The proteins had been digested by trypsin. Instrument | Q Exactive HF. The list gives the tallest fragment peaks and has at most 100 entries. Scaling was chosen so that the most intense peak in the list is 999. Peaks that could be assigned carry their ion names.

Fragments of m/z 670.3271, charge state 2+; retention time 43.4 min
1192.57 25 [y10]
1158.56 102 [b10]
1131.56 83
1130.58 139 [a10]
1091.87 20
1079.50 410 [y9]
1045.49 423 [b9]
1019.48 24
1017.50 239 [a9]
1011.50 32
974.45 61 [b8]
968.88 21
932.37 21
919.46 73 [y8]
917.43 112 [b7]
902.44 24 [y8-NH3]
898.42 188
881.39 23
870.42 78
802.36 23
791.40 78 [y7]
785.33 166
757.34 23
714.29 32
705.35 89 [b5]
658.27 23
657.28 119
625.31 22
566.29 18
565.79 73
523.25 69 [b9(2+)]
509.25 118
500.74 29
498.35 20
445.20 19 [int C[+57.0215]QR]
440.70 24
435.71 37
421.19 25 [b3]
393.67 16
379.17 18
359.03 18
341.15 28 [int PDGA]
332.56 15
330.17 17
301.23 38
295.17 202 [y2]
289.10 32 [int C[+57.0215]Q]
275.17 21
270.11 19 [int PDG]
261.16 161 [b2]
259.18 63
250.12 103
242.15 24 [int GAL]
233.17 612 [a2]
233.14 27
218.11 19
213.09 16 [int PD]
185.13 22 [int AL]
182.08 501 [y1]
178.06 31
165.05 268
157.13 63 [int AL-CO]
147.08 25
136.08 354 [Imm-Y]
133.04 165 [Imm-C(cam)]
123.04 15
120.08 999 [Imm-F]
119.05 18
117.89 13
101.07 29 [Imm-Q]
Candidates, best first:
1. FLC[+57.0215]QRPDGALY (prob. 0.99)
Mods: carbamidomethylation on C3
Chemical formula: C60H90N16O17S
Calculated mass: 1338.6391 Da
Precursor error: +0.4 ppm
Share of listed intensity explained: 72%
Cleavages seen: 9 of 10
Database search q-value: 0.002
Peptide ends: one end was not made by the enzyme
Order not fixed by the main ion series: P6-D7